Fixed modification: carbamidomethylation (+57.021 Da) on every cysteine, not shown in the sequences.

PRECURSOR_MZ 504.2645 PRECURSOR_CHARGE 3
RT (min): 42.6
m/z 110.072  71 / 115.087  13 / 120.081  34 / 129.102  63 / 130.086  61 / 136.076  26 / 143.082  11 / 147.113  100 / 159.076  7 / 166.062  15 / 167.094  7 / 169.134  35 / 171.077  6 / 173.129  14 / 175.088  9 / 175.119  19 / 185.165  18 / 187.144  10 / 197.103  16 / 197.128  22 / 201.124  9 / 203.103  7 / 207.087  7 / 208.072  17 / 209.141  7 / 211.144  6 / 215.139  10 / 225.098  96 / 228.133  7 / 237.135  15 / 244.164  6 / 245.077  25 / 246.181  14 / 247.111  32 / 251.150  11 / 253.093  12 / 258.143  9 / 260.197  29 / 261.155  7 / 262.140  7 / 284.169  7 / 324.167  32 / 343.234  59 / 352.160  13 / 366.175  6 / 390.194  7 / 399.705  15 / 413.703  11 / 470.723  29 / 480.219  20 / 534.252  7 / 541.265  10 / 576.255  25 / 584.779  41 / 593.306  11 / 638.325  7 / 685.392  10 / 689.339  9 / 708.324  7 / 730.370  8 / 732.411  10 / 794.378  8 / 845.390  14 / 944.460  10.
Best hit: SHVHDLHNLDPVK
Estimated confidence: 0.99
Modifications: none
Chemical formula: C66H103N21O20
Error: +1.9 ppm
Share of listed intensity explained: 62%
Backbone bonds with an ion: 9 of 12
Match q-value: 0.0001
Protein's organism: Caenorhabditis elegans
Peak identities:
mz,ion
110.07,imm(H)
129.10,y1-H2O
130.09,y1-NH3
147.11,y1
169.13,internal PV-CO
197.10,a2
197.13,internal PV
207.09,b2-H2O
209.14,internal HV-CO
225.10,b2
228.13,internal NL
237.14,internal HV
246.18,y2
251.15,internal LH
253.09,internal HD
324.17,b3
343.23,y3
352.16,internal VHD
366.18,internal HDL
413.70,b7 2+
470.72,b8 2+
480.22,internal DLHN
576.26,b5
584.78,b10 2+
685.39,y6
689.34,b6

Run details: Species in the dataset: Caenorhabditis elegans and Homo sapiens. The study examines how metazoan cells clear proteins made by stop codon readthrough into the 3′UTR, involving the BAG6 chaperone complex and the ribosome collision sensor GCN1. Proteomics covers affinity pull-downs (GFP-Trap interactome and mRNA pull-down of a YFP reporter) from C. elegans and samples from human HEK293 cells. Peptides were generated by digestion with trypsin. The measurements used Q Exactive HF as the mass spectrometer and HCD for fragmentation.